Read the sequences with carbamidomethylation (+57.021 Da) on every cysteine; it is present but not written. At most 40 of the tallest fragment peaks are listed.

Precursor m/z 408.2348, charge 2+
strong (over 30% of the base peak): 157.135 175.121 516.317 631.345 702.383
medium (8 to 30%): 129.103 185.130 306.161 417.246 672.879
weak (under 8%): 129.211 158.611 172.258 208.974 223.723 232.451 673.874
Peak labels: y1 +R 175.121 | y3 +IE 417.246 | y4 +V 516.317 | y5 +D 631.345 | y6 +A 702.383 | b2 +IA 185.130 | a2 157.135
Peptide: IADVIER (confidence 50%); else LADLVER (confidence 50%)
The fragments do not clearly separate these candidates.
Observed mass: 814.455 Da

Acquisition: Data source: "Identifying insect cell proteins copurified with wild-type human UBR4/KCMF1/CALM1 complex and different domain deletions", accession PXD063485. Sample organism: Trichoplusia ni. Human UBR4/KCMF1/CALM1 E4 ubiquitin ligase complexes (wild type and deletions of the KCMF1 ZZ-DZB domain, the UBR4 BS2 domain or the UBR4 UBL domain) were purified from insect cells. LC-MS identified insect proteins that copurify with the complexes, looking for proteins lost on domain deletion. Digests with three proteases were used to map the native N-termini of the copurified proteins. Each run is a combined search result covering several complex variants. Recorded for this sample: strain: High Five cells; material: purified recombinant human UBR4/KCMF1/CALM1 complex with copurified insect proteins; extract: HisTrap affinity and size-exclusion purification. Enzyme: trypsin. Acquired on Orbitrap Exploris 480 with HCD.